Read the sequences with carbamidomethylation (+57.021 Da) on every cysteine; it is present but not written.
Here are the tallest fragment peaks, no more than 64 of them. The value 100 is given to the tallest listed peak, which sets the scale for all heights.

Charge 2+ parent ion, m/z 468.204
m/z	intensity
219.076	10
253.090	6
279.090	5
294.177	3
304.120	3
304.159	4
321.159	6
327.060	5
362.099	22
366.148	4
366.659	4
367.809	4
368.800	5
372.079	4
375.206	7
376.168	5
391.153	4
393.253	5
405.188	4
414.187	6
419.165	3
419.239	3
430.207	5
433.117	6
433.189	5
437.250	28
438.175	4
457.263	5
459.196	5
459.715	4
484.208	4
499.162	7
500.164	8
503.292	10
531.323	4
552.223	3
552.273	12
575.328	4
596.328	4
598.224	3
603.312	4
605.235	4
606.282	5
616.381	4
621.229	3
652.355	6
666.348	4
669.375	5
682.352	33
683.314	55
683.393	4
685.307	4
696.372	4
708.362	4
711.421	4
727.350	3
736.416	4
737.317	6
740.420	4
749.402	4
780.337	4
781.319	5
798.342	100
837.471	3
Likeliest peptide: HDMDVYR [98%]
Theoretical neutral mass: 934.3967 Da
Share of listed intensity explained: 50%
Order taken from the database: Y6-R7
Fragment matches:
y6: 798.342
y5: 683.314
y3: 437.250
int(DMD): 362.099
y4: 552.273
b4: 499.162
y2-NH3: 321.159
b2: 253.090
y6-NH3: 781.319
parent-H2O++: 459.196
y6-NH3++: 391.153
y6-H2O: 780.337
b5: 598.224
y3-H2O: 419.239

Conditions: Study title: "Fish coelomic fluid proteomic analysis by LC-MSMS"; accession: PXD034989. The proteins underwent trypsin digestion. The instrument used was timsTOF Pro.